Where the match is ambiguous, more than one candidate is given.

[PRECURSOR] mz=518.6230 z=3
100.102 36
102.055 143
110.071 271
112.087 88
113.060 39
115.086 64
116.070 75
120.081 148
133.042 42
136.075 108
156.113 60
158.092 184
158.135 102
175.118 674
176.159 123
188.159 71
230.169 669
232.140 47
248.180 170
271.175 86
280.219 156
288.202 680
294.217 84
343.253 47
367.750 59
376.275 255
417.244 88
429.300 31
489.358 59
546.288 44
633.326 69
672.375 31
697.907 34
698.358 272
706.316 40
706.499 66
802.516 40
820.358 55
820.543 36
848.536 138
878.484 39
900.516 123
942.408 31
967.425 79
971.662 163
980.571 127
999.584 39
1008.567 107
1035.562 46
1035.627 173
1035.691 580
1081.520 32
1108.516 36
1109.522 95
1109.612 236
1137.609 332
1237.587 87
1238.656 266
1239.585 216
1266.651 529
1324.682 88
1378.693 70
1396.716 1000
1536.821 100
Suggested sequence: [+229.1629]-K[+229.1629]FNC[+57.0215]EELR (prob. 99%)
PTMs: a TMT 6/10/11-plex tag on the N-terminus, a TMT 6/10/11-plex tag on K1 and carbamidomethylation on C4; Formula: C62[13C]8H114N16[15N]2O19S; Error: +2.2 ppm; Intensity explained: 50%; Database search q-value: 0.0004; Order taken from the database: none
Ion assignments: 102.055 imm E, 112.087 imm R-NH3, 120.081 imm F, 133.042 imm C(cam), 158.092 y(1)-NH3, 175.118 y(1), 230.169 intact tag, 271.175 y(2)-NH3, 288.202 y(2), 294.217 b(1) 2+, 367.750 b(2) 2+, 417.244 y(3), 546.288 y(4), 706.316 y(5), 706.499 a(2), 820.358 y(6), 820.543 a(3), 848.536 b(3), 967.425 y(7), 980.571 a(4), 1008.567 b(4), 1109.612 a(5), 1137.609 b(5), 1238.656 a(6), 1266.651 b(6)

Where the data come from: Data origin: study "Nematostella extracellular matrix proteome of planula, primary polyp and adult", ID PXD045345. The sample comes from Nematostella vectensis. Conditions of this sample: material: decellularized mesoglea (extracellular matrix). Proteins were cut into peptides with trypsin. Instrument = Q Exactive.